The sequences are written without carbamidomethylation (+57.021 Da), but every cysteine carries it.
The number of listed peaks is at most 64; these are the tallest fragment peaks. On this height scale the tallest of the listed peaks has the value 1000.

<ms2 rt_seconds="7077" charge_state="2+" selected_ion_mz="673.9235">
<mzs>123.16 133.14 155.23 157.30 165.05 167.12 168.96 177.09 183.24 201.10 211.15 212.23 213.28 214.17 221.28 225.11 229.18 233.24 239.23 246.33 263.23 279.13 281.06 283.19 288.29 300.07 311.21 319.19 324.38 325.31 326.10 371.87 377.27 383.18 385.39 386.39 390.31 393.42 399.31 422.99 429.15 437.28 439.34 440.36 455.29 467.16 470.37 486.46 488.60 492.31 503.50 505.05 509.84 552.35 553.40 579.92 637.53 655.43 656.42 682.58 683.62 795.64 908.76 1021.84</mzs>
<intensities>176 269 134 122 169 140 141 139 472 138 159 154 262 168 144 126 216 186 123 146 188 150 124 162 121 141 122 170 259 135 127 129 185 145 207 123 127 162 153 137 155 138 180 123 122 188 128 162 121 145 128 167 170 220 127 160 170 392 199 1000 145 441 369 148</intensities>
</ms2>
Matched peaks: 682.58 is y6, 795.64 is y7, 908.76 is y8, 552.35 is b5, 229.18 is b2, 439.34 is b4, 211.15 is b2-H2O, 1021.84 is y9, 683.62 is y6 isotope, 201.10 is a2, 288.29 is y2
Candidates, best first:
- DLPILLPIPSLR 0.99
PTMs: none | Monoisotopic mass: 1345.8333 Da | Mass error: -0.6 ppm | Bonds covered: 6 of 11 | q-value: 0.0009 | Protein: V-type ATP synthase, F subunit (DR_0699, Q9RWG9) | Position in protein: 76-87 | Organism: Deinococcus radiodurans | Order not fixed by the main ion series: D1-L2, P7-S10, L11-R12

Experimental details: Proteolytic enzyme: trypsin. Fragmentation was done with HCD. Fragment m/z values are accurate only to about 0.5.